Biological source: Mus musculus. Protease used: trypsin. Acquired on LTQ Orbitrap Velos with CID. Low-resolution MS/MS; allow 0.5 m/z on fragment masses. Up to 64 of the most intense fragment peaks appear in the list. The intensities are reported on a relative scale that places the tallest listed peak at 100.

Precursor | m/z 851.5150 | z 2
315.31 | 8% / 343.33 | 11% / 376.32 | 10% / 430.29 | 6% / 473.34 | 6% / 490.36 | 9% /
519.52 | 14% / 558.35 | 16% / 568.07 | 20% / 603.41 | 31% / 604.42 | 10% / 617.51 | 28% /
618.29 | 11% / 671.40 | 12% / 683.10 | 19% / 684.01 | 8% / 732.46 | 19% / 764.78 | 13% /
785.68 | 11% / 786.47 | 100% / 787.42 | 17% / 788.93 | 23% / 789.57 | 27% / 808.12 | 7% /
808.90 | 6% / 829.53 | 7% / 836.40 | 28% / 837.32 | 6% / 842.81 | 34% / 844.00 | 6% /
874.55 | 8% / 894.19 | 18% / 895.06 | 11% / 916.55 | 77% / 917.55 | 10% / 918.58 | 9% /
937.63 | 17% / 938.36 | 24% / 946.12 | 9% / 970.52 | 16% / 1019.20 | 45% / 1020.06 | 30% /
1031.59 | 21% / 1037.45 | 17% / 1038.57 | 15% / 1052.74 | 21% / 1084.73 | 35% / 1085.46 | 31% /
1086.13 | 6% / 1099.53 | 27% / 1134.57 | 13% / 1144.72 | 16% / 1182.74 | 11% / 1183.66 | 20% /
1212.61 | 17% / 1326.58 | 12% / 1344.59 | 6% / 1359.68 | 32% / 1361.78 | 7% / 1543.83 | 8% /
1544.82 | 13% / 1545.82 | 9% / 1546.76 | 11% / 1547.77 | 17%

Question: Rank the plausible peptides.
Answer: (tmt)-ISQLDALELNK(tmt)
Est. probability: 99%
Could also be: n/a

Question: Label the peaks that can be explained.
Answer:
a1: 315.31
b1: 343.33
y1: 376.32
b2: 430.29
y2-NH3: 473.34
y2: 490.36
b3: 558.35
y3: 603.41
y3 iso1: 604.42
b4: 671.40
y4: 732.46
b5: 786.47
b5 iso1: 787.42
a6: 829.53
precursor-H2O++: 842.81
y6: 916.55
y6 iso1: 917.55
b7: 970.52
y7: 1031.59
b8: 1099.53
y8: 1144.72
b9: 1212.61
y10: 1359.68

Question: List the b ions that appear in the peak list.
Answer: b1, b2, b3, b4, b5, b7, b8 and b9.